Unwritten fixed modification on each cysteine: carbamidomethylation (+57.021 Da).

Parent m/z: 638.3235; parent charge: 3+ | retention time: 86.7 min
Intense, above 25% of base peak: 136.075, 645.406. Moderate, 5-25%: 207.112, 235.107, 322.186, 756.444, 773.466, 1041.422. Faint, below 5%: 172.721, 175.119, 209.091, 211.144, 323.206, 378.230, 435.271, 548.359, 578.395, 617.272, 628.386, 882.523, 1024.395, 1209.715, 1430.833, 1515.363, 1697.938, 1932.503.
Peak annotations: y1 = 175.119 | y2 = 322.186 | y3 = 435.271 | y4 = 548.359 | y5 = 645.406 | y5^2 = 323.206 | y6 = 773.466 | b2 = 235.107 | b11 = 1041.422 | y5-NH3 = 628.386 | y6-NH3 = 756.444 | b8-H2O = 617.272 | b11-NH3 = 1024.395 | a2 = 207.112 | int(PL) = 211.144 | immonium Y = 136.075
Call: YATAGGGGYENVQPLLFR (prob. 90%)
PTMs: none
Chemical formula: C87H129N23O26
Error: +0.4 ppm
Cleavages seen: 8 of 17
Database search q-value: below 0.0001
Source protein: Amidophosphoribosyltransferase (purF, P00497)
Protein's organism: Bacillus subtilis
Neutral mass: 1911.949 Da
Order not fixed by the main ion series: Y1-A2, T3-N11

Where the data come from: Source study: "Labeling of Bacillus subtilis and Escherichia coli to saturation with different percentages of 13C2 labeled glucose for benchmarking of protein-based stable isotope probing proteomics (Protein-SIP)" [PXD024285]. Organisms in this study: Escherichia coli and Bacillus subtilis subsp. subtilis 6051-HGW. Sample conditions: strain: ATCC 6051; material: cells; medium: Bacillus minimal medium with glucose; treatment: glucose-2-13C labeling; dose: 0% 13C2 glucose (natural abundance). Protein digestion was performed with trypsin. Spectra were acquired by HCD fragmentation; the instrument was Q Exactive Plus.